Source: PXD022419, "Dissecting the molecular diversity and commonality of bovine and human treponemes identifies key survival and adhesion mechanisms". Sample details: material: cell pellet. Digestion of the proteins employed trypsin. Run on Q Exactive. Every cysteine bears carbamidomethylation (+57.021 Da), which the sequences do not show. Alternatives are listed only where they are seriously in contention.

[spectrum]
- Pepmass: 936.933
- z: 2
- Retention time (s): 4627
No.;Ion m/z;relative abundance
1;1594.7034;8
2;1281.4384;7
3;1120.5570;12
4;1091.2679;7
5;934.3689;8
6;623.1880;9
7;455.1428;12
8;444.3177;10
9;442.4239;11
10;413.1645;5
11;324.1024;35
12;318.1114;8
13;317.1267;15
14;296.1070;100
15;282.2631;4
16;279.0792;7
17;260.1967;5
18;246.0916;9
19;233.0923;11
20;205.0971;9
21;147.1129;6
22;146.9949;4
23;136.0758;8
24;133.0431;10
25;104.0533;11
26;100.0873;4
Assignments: 104.05 = immonium M, 133.04 = a1, 136.08 = immonium Y, 147.11 = y1, 246.09 = MN internal, 260.20 = y2, 296.11 = a2, 317.13 = MNA internal, 318.11 = AMD internal, 324.10 = b2, 444.32 = y4, 455.14 = b3, 1120.56 = y10
Candidates:
1) CYMNAIETEAMDALLK, 90%
Molecular formula: C79H129N19O27S3 | Matched intensity: 72% | Cleavages seen: 6 of 15 | Observed mass: 1871.851 Da | Order not shown by the fragments: C1-Y2, N4-I6, E7-D12, A13-L14